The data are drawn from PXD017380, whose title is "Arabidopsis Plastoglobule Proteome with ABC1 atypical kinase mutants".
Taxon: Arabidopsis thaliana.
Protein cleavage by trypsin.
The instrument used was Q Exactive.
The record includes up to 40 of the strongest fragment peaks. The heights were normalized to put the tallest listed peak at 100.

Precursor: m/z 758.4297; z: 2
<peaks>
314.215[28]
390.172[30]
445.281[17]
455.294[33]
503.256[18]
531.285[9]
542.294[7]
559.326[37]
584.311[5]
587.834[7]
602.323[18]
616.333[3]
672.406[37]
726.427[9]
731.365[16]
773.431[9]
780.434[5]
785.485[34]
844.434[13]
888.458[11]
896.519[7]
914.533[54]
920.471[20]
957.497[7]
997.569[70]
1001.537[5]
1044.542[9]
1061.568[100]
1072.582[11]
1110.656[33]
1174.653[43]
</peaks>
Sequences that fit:
1. (fo)-TVLIM(ox)ELINNIAK 70%
2. T(fo)VLIM(ox)ELINNIAK 15%
3. anything else 15%
The peaks do not settle the modification site.
Source protein: ATP synthase subunit beta, chloroplastic (atpB, P19366)
Peak labels for the leading candidate:
<peaks>
314.215[28] n/a
390.172[30] int(IM(ox)E)
445.281[17] y4
455.294[33] b4
503.256[18] int(LIM(ox)E)
531.285[9] y9++
542.294[7] y5-NH3
559.326[37] y5
584.311[5] b5-H2O
587.834[7] y10++
602.323[18] b5
616.333[3] n/a
672.406[37] y6
726.427[9] prec-CH4SO++
731.365[16] b6
773.431[9] n/a
780.434[5] n/a
785.485[34] y7
844.434[13] b7
888.458[11] n/a
896.519[7] y8-H2O
914.533[54] y8
920.471[20] n/a
957.497[7] n/a
997.569[70] y9-CH4SO
1001.537[5] n/a
1044.542[9] y9-NH3
1061.568[100] y9
1072.582[11] n/a
1110.656[33] y10-CH4SO
1174.653[43] y10
</peaks>